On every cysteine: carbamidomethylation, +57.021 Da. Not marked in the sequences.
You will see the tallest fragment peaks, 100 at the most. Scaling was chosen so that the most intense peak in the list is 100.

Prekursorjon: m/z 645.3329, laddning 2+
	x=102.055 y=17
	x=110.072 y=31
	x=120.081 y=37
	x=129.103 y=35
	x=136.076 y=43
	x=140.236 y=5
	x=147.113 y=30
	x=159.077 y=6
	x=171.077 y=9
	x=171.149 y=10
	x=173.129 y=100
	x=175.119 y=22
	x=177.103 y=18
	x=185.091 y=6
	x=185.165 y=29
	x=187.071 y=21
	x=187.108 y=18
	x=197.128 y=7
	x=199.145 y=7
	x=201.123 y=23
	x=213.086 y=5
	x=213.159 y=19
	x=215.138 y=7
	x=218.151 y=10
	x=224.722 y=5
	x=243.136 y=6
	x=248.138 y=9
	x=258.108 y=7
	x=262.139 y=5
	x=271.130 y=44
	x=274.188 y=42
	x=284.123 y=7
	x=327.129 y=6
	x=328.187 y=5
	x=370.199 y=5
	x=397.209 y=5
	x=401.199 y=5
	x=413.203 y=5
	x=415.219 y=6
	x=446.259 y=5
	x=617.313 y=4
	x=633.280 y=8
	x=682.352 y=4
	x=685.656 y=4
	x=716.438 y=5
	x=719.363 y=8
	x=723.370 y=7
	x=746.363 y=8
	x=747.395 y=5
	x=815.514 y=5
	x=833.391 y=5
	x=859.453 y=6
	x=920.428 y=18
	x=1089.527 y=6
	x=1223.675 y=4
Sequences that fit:
#1 SIETLIDEDVR (99%)
Modifications: none; Molecular formula: C54H92N14O22; Monoisotopic mass: 1288.6511 Da; Mass error: +0.1 ppm; Observed mass: 1288.651 Da
Peak assignments: imm E = 102.055, a2+ = 173.129, y1+ = 175.119, b2+ = 201.123, y2+ = 274.188, b4-H2O+ = 413.203, y5+ = 633.280, y6+ = 746.363, y7+ = 859.453, y9+ = 1089.527

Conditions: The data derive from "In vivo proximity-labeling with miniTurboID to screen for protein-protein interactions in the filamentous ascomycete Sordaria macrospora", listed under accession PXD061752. The sample analysed here came from Sordaria macrospora. Recorded for this sample: material: mycelium, biotin affinity-enriched proteins; medium: Biomalt maize medium. Peptides were generated by digestion with trypsin. These spectra were measured on Q Exactive HF. Fragment peaks have been charge-reduced to 1+ wherever their charge could be determined.